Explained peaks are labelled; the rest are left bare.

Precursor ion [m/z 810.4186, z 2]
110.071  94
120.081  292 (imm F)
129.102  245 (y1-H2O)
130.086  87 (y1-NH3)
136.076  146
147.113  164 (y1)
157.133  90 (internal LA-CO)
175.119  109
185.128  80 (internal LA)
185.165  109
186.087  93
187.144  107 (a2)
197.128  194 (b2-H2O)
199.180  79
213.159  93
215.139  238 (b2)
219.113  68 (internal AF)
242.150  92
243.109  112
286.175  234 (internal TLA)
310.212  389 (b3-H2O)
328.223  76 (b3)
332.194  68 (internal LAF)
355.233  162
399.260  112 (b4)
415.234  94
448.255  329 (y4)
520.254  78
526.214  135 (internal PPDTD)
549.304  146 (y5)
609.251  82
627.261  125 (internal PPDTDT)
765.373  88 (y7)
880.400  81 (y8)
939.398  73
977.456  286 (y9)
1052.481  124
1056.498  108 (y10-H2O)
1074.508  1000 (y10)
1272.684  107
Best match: LTLAFPPDTDTPGFK [99%]
PTMs: none | Chemical formula: C76H114N16O23 | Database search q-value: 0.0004 | Measured neutral mass: 1618.823 Da

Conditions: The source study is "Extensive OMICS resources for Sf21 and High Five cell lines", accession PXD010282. The study's record names Spodoptera frugiperda and Trichoplusia ni. Conditions of this sample: strain: Sf21; material: cells; extract: tryptic peptides, high pH reversed-phase prefractionated; method: MaxQuant Andromeda peak list, HCD FTMS. For digestion, trypsin was used. The peak lists were processed by MaxQuant, which moves fragments of known charge to their 1+ m/z.